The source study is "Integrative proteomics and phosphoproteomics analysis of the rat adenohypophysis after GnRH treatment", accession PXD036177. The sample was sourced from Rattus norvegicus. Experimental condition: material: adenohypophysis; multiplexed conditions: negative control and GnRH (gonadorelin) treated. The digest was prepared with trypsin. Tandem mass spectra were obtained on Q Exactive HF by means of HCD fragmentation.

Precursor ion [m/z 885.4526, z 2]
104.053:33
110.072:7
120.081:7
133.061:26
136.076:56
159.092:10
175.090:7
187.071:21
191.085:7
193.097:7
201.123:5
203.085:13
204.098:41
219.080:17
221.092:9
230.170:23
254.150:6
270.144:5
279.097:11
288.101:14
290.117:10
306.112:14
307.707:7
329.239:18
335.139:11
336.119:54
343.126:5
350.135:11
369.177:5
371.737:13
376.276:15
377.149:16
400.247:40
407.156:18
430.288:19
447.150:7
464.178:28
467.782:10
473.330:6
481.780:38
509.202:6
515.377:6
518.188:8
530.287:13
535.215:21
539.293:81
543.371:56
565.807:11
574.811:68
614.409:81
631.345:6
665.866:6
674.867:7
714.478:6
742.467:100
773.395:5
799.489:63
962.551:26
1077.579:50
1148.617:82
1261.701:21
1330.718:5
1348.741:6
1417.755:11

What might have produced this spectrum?
[TMT6plex]-VTIAQGYDALSSMAN (prob. 99%)

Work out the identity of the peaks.
m/z 104.053: imm(M)
m/z 133.061: y1
m/z 136.076: imm(Y)
m/z 175.090: int. MA-CO
m/z 187.071: y2-NH3
m/z 191.085: int. SM-CO
m/z 193.097: int. GY-CO
m/z 201.123: int. LS
m/z 203.085: int. MA
m/z 204.098: y2
m/z 219.080: int. SM
m/z 221.092: int. GY
m/z 230.170: cleaved tag
m/z 279.097: int. YD
m/z 288.101: int. SSM-H2O
m/z 290.117: int. SMA
m/z 306.112: int. SSM
m/z 329.239: b1
m/z 335.139: y3
m/z 336.119: int. GYD
m/z 350.135: int. YDA
m/z 377.149: int. SSMA
m/z 407.156: int. GYDA
m/z 430.288: b2
m/z 464.178: int. QGYD
m/z 509.202: y5
m/z 515.377: a3
m/z 543.371: b3
m/z 614.409: b4
m/z 742.467: b5
m/z 799.489: b6
m/z 962.551: b7
m/z 1077.579: b8
m/z 1148.617: b9
m/z 1261.701: b10
m/z 1330.718: b11-H2O
m/z 1348.741: b11
m/z 1417.755: b12-H2O

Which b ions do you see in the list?
b1, b2, b3, b4, b5, b6, b7, b8, b9, b10 and b11.